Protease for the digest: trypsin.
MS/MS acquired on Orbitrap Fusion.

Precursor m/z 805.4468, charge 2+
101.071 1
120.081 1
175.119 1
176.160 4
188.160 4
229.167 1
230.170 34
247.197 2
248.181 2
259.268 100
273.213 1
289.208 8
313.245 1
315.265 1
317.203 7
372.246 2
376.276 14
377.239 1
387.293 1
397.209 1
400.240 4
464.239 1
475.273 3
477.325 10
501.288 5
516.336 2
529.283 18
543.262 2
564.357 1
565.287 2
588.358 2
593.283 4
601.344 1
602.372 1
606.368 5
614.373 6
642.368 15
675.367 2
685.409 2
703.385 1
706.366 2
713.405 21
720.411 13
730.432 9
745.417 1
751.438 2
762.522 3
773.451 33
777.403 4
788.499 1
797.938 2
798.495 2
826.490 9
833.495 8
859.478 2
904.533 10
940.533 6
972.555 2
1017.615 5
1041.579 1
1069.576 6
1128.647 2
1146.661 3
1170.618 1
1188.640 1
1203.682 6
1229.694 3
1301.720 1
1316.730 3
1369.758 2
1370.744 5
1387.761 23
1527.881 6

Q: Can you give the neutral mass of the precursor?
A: 1608.879 Da, the result of (m/z minus 1.00728) times 2.

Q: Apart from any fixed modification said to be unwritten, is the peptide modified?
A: Yes, the peptide has a TMT 6/10/11-plex tag on the N-terminus, oxidation on M2 and a TMT 6/10/11-plex tag on K10.

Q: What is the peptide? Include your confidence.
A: (tmt)-SM(ox)EIAINETK(tmt)
Match probability: 99%

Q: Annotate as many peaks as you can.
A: 376.276 = y1, 477.325 = y2, 606.368 = y3, 720.411 = y4, 833.495 = y5, 904.533 = y6, 1017.615 = y7, 1146.661 = y8, 317.203 = b1, 464.239 = b2, 593.283 = b3, 706.366 = b4, 777.403 = b5, 588.358 = y3-H2O, 703.385 = y4-NH3, 1128.647 = y8-H2O, 1229.694 = y9-CH4SO, 400.240 = b2-CH4SO, 529.283 = b3-CH4SO, 642.368 = b4-CH4SO, 713.405 = b5-CH4SO, 826.490 = b6-CH4SO, 940.533 = b7-CH4SO, 1069.576 = b8-CH4SO, 1170.618 = b9-CH4SO, 289.208 = a1, 565.287 = a3, 773.451 = p-CH4SO(2+), 230.170 = whole tag

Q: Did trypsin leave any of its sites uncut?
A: No.

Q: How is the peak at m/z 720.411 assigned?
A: The peak at m/z 720.411 belongs to y4, i.e. the last 4 residues (NETK), charge 1+.